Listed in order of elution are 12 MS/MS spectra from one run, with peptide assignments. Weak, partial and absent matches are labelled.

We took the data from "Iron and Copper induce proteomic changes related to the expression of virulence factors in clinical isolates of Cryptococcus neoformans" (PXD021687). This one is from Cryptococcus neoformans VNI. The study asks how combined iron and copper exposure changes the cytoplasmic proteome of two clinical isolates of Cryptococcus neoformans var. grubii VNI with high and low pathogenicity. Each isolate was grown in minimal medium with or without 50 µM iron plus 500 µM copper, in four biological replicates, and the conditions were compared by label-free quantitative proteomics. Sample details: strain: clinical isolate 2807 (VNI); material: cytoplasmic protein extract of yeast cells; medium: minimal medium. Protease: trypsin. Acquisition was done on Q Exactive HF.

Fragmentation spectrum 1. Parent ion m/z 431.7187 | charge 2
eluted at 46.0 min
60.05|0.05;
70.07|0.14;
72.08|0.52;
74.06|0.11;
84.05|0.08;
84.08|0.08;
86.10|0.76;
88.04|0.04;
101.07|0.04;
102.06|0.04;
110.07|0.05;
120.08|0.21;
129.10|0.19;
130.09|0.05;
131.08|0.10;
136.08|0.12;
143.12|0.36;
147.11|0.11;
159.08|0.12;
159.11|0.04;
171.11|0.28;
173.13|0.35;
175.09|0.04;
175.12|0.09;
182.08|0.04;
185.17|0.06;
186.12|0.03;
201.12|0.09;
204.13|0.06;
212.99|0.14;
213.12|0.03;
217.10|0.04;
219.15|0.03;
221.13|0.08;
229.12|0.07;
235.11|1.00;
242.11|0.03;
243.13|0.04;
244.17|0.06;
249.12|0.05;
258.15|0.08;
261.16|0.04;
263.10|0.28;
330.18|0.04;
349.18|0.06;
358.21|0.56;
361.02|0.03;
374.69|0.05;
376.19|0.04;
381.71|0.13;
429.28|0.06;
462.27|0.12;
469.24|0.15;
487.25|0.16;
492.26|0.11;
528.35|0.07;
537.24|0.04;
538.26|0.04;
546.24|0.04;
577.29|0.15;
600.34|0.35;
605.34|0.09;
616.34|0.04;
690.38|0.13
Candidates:
  DFIEPGGK - 99%
Precursor error: -0.4 ppm | Intensity explained: 51% | Cleavages seen: 6 of 7 | Measured neutral mass: 861.423 Da
Explained peaks:
  70.07 immonium P
  84.05 immonium E-18
  84.08 immonium K-17
  86.10 immonium L/I
  88.04 a1
  102.06 immonium E
  120.08 immonium F
  129.10 y1-18
  130.09 y1-17
  147.11 y1
  186.12 y2-18
  204.13 y2
  235.11 a2
  243.13 internal IE
  261.16 y3
  263.10 b2
  358.21 y4
  376.19 b3
  469.24 y5-18
  487.25 y5
  600.34 y6

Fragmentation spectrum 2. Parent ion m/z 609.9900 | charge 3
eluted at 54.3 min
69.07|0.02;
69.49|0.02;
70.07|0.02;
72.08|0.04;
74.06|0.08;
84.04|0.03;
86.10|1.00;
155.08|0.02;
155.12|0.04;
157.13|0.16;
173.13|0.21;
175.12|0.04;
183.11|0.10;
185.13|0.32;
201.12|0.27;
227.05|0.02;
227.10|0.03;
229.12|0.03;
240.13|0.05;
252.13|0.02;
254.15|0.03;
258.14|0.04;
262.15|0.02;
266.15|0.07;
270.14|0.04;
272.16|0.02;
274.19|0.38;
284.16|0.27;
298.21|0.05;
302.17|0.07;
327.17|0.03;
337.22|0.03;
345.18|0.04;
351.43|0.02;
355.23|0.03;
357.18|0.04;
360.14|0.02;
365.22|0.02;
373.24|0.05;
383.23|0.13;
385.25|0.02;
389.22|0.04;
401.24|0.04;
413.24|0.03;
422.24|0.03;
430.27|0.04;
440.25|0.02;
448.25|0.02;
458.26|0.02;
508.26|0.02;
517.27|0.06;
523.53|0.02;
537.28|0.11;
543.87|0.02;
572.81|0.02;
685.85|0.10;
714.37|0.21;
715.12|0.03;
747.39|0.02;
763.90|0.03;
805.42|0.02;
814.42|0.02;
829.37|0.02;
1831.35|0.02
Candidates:
  ISTVGPEAGAAETVRDVR - 99%
Precursor error: -0.3 ppm | Intensity explained: 73% | Cleavages seen: 9 of 17 | Measured neutral mass: 1826.948 Da
Explained peaks:
  70.07 immonium P
  72.08 immonium V
  74.06 immonium T
  84.04 immonium E-18
  86.10 immonium L/I
  155.08 internal GP
  173.13 a2
  175.12 y1
  183.11 b2-18
  201.12 b2
  227.10 internal PE
  240.13 internal TVG-18
  254.15 internal VGP
  258.14 internal TVG
  274.19 y2
  284.16 b3-18
  302.17 b3
  345.18 internal STVG
  373.24 a4
  383.23 b4-18
  389.22 y3
  401.24 b4
  430.27 a5
  440.25 b5-18
  458.26 b5
  537.28 y10^2+
  572.81 y11^2+
  685.85 y13^2+
  714.37 y14^2+
  763.90 y15^2+
  805.42 y16-18^2+
  814.42 y16^2+

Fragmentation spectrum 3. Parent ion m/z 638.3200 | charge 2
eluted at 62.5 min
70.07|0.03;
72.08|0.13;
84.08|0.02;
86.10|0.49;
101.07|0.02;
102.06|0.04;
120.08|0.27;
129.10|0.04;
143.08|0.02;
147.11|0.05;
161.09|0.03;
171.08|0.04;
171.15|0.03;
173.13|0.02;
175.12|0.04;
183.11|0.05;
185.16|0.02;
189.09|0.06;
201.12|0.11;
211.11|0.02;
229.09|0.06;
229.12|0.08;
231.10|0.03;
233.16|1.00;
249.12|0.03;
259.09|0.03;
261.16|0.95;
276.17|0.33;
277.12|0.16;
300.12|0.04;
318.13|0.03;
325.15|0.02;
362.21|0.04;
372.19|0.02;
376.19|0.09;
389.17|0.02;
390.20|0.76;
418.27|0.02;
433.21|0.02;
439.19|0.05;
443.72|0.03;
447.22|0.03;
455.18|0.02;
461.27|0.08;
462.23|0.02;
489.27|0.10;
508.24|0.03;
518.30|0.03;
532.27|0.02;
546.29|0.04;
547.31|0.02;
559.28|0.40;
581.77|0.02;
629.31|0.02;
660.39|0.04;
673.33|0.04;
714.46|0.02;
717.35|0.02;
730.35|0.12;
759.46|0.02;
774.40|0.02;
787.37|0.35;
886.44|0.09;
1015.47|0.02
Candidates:
  LFEVGGNPADTR - 99%
Precursor error: -0.1 ppm | Intensity explained: 88% | Cleavages seen: 10 of 11 | Measured neutral mass: 1274.625 Da
Explained peaks:
  70.07 immonium P
  72.08 immonium V
  86.10 immonium L/I
  102.06 immonium E
  120.08 immonium F
  175.12 y1
  201.12 internal EV-28
  211.11 internal EV-18
  229.09 internal GGN
  229.12 internal EV
  233.16 a2
  249.12 internal FE-28
  261.16 b2
  276.17 y2
  277.12 internal FE
  362.21 a3
  372.19 b3-18
  376.19 internal FEV
  390.20 b3
  433.21 internal FEVG
  443.72 y9^2+
  461.27 a4
  462.23 y4
  489.27 b4
  508.24 y10^2+
  518.30 a5
  546.29 b5
  559.28 y5
  581.77 y11^2+
  629.31 parent-18^2+
  673.33 y6
  717.35 b7
  730.35 y7
  787.37 y8
  886.44 y9
  1015.47 y10

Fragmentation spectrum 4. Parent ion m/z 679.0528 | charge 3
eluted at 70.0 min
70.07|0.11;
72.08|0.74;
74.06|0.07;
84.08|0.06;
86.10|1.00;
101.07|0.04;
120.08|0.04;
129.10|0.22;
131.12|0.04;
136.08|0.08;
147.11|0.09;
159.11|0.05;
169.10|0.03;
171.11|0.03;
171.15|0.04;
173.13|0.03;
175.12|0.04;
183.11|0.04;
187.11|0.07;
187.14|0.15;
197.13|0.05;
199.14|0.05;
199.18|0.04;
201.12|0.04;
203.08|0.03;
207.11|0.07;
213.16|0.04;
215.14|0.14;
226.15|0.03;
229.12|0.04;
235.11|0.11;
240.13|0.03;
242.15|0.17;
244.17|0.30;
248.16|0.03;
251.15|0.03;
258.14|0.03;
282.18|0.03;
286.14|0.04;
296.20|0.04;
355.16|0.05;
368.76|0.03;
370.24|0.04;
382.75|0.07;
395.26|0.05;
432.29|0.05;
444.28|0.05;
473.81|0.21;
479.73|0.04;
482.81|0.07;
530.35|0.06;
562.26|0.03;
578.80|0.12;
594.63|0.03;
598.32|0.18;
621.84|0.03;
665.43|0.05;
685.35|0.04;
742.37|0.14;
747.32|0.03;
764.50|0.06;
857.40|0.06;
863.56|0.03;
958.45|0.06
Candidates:
  LQKPVVVVTITDGSPAGEPK - 99%
Precursor error: +0.2 ppm | Intensity explained: 81% | Cleavages seen: 14 of 19 | Measured neutral mass: 2034.137 Da
Explained peaks:
  70.07 immonium P
  72.08 immonium V
  74.06 y1^2+
  84.08 immonium K-17
  86.10 immonium L/I
  101.07 immonium Q
  129.10 y1-18
  147.11 y1
  169.10 internal PA
  171.15 internal VV-28
  173.13 internal VT-28
  183.11 internal VT-18
  187.11 y3^2+
  187.14 internal TI-28
  197.13 internal PV
  199.14 internal VV
  201.12 internal VT
  215.14 internal TI
  226.15 y2-18
  242.15 b2
  244.17 y2
  296.20 internal PVV
  355.16 internal PAGE
  370.24 b3
  382.75 b7^2+
  395.26 internal PVVV
  432.29 b8^2+
  473.81 b9-18^2+
  479.73 y10^2+
  482.81 b9^2+
  530.35 b10-18^2+
  598.32 y6
  665.43 b6
  685.35 y7
  742.37 y8
  764.50 b7
  857.40 y9
  863.56 b8
  958.45 y10

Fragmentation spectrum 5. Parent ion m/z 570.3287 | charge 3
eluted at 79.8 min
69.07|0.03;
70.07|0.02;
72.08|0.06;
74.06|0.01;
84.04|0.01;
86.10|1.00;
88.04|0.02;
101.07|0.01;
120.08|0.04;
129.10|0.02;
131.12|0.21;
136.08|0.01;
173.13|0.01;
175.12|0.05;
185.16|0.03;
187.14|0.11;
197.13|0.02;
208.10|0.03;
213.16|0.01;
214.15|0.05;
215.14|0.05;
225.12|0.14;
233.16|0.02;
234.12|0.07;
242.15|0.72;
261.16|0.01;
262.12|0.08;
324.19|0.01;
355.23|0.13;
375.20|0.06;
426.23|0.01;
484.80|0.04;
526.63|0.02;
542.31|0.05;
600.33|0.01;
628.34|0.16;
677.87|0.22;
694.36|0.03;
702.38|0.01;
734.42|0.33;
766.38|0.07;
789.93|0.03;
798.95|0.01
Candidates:
  IQIVGDDLLVTNPRR - 90%
Precursor error: +0.6 ppm | Intensity explained: 76% | Cleavages seen: 6 of 14 | Measured neutral mass: 1707.964 Da
Explained peaks:
  70.07 immonium P
  72.08 immonium V
  74.06 immonium T
  84.04 immonium Q-17
  86.10 immonium L/I
  88.04 immonium D
  101.07 immonium Q
  175.12 y1
  185.16 internal IV-28
  213.16 internal IV
  214.15 a2
  225.12 b2-17
  242.15 b2
  355.23 b3
  484.80 y8^2+
  542.31 y4
  628.34 y11^2+
  677.87 y12^2+
  734.42 y13^2+
  789.93 y14-17^2+

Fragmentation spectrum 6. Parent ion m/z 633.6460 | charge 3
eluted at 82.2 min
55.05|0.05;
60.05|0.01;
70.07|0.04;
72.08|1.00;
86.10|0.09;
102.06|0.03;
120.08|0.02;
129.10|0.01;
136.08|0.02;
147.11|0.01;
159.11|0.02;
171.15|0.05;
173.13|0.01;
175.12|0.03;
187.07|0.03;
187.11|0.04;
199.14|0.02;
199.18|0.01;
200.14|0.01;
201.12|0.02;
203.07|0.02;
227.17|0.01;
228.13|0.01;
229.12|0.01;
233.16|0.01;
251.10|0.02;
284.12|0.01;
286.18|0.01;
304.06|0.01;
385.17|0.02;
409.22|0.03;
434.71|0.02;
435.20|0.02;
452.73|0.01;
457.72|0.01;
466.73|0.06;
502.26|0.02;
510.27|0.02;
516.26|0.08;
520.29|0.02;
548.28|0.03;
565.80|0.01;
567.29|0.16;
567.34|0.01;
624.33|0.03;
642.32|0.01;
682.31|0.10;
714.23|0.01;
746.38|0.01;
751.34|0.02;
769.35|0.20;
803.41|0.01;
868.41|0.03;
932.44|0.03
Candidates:
  DYRLPTGEVVSDGTSFR - 99%
Precursor error: -0.4 ppm | Intensity explained: 89% | Cleavages seen: 12 of 16 | Measured neutral mass: 1897.916 Da
Explained peaks:
  60.05 immonium S
  70.07 immonium P
  72.08 immonium V
  86.10 immonium L/I
  102.06 immonium E
  120.08 immonium F
  136.08 immonium Y
  159.11 internal VS-28
  171.15 internal VV-28
  175.12 y1
  187.07 internal GE
  187.11 internal VS
  199.14 internal VV
  201.12 internal EV-28
  203.07 internal SD
  229.12 internal EV
  251.10 a2
  286.18 internal VVS
  385.17 y7^2+
  409.22 y3
  434.71 y8^2+
  435.20 b3
  457.72 b8-18^2+
  466.73 b8^2+
  510.27 y4
  516.26 b9^2+
  548.28 b4
  565.80 b10^2+
  567.29 y5
  682.31 y6
  746.38 b6
  751.34 y7-18
  769.35 y7
  803.41 b7
  868.41 y8
  932.44 b8

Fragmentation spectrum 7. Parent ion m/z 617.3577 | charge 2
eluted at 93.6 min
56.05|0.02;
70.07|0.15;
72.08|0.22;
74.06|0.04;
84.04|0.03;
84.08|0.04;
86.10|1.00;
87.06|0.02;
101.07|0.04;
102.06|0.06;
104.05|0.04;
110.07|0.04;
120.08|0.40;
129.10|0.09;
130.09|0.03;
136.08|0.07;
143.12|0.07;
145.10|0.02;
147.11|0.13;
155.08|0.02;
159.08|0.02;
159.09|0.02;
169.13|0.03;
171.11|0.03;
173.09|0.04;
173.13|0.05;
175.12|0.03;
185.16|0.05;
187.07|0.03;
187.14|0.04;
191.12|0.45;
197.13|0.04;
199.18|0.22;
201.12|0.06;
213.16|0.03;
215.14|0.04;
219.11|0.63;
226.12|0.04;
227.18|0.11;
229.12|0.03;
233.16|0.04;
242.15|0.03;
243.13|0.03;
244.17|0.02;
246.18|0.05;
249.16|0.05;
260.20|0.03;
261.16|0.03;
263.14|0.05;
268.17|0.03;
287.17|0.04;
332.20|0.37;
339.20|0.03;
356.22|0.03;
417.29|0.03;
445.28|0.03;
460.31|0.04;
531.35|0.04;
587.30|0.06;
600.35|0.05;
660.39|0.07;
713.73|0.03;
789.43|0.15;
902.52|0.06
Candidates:
  AFLIEEATIVK - 99%
Precursor error: -0.6 ppm | Intensity explained: 80% | Cleavages seen: 8 of 10 | Measured neutral mass: 1232.701 Da
Explained peaks:
  72.08 immonium V
  74.06 immonium T
  84.04 immonium E-18
  84.08 immonium K-17
  86.10 immonium L/I
  102.06 immonium E
  120.08 immonium F
  129.10 y1-18
  130.09 y1-17
  145.10 internal AT-28
  147.11 y1
  155.08 internal AT-18
  173.09 internal AT
  185.16 internal IV-28
  187.14 internal TI-28
  191.12 a2
  197.13 internal TI-18
  199.18 internal LI-28
  213.16 internal IV
  215.14 internal TI
  219.11 b2
  227.18 internal LI
  233.16 internal FL-28
  243.13 internal IE
  246.18 y2
  261.16 internal FL
  332.20 b3
  356.22 internal LIE
  417.29 a4
  445.28 b4
  460.31 y4
  531.35 y5
  660.39 y6
  789.43 y7
  902.52 y8

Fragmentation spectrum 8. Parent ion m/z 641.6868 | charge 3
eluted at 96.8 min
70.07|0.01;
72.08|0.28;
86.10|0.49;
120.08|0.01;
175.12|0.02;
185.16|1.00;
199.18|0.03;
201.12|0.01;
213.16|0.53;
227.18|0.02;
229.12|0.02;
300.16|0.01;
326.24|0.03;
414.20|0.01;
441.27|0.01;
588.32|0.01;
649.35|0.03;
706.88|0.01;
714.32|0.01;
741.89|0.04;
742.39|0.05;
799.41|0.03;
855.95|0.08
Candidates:
  VILDANPVLRDEWLNR - 90%
Precursor error: +0.6 ppm | Intensity explained: 99% | Cleavages seen: 6 of 15 | Measured neutral mass: 1922.039 Da
Explained peaks:
  70.07 immonium P
  72.08 immonium V
  86.10 immonium L/I
  175.12 y1
  185.16 a2
  199.18 internal IL-28
  201.12 internal LD-28
  213.16 b2
  227.18 internal IL
  229.12 internal LD
  300.16 internal LDA
  326.24 b3
  414.20 internal LDAN
  441.27 b4
  588.32 y4
  649.35 y10^2+
  741.89 y12^2+
  742.39 y12^2+ iso1
  799.41 y13^2+
  855.95 y14^2+

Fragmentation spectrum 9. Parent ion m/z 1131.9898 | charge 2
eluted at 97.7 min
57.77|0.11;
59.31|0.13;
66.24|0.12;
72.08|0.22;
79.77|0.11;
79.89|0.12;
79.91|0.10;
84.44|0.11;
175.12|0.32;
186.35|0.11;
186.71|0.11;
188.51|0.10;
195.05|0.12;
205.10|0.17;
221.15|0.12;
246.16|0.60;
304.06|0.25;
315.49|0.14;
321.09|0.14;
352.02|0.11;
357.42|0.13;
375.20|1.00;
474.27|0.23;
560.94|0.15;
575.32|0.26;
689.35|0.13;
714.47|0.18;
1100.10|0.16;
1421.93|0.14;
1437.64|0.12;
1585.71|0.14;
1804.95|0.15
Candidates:
  GFVDDTENQFC[+57.0215]GGFNTVEAR - 90%
Precursor error: +0.1 ppm | Intensity explained: 48% | Cleavages seen: 7 of 19 | Measured neutral mass: 2261.965 Da
Explained peaks:
  72.08 immonium V
  175.12 y1
  205.10 b2
  246.16 y2
  375.20 y3
  474.27 y4
  575.32 y5
  689.35 y6

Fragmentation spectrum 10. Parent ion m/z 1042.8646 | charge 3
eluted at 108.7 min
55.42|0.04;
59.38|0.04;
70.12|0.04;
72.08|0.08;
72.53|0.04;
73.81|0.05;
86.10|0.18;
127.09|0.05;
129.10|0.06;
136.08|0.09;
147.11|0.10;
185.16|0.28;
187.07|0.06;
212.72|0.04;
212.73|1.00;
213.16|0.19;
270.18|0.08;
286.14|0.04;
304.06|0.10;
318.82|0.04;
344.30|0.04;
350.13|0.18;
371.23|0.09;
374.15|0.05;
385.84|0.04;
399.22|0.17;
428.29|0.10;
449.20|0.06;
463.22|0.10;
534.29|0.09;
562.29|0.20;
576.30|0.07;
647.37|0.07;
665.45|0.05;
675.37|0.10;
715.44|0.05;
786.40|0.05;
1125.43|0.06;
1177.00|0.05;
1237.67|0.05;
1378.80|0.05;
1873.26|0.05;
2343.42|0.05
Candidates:
  LVGEYIENQC[+57.0215]VNPSFIVGHPQVMSPLAK - 90%
Precursor error: +1.3 ppm | Intensity explained: 53% | Cleavages seen: 7 of 27 | Measured neutral mass: 3125.572 Da
Explained peaks:
  72.08 immonium V
  86.10 immonium L/I
  129.10 y1-18
  136.08 immonium Y
  147.11 y1
  185.16 a2
  213.16 b2
  270.18 b3
  286.14 internal VGE
  350.13 internal GEY
  371.23 a4
  374.15 internal C[+57.0215]VN
  399.22 b4
  428.29 y4
  449.20 internal VGEY
  463.22 internal GEYI
  534.29 a5
  562.29 b5
  647.37 a6
  675.37 b6
  786.40 b7-18

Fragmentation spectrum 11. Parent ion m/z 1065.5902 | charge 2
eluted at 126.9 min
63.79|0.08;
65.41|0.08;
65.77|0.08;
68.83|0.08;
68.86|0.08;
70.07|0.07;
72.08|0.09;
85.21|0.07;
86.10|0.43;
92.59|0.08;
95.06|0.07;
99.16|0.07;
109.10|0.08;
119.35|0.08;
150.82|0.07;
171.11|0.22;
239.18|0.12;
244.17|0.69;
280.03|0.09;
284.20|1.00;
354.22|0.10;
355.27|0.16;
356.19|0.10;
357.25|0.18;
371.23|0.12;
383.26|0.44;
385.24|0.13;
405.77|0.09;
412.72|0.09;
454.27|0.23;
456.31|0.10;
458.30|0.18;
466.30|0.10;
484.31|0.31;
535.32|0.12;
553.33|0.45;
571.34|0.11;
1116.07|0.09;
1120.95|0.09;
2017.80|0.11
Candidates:
  AVIVTSPSDNGIYELITLPK - 90%
Precursor error: +1.8 ppm | Intensity explained: 66% | Cleavages seen: 8 of 19 | Measured neutral mass: 2129.166 Da
Explained peaks:
  70.07 immonium P
  72.08 immonium V
  86.10 immonium L/I
  171.11 b2
  244.17 y2
  284.20 b3
  355.27 a4
  357.25 y3
  383.26 b4
  456.31 a5
  458.30 y4
  466.30 b5-18
  484.31 b5
  553.33 b6-18
  571.34 b6

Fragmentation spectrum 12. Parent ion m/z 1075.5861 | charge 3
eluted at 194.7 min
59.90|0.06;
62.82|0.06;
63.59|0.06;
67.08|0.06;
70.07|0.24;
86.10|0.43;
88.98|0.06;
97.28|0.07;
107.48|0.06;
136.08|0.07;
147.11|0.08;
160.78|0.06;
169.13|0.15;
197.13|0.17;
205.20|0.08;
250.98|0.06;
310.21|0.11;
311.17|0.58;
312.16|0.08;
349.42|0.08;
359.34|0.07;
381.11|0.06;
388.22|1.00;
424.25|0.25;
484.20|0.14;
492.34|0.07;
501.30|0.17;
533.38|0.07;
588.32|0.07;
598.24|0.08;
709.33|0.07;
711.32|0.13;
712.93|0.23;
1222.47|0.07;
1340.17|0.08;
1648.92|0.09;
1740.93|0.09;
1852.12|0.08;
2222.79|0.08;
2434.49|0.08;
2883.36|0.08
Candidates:
  DGDPVNLQFLTDTLPVNLYPLVWLLPSGK - 60%
Measured neutral mass: 3223.736 Da
Explained peaks:
  70.07 immonium P
  86.10 immonium L/I
  136.08 immonium Y
  147.11 y1
  169.13 internal PV-28
  197.13 internal PV
  310.21 internal LPV
  311.17 internal PVN
  312.16 internal DPV
  388.22 y4
  424.25 internal PVNL
  484.20 b5
  501.30 y5
  598.24 b6
  711.32 b7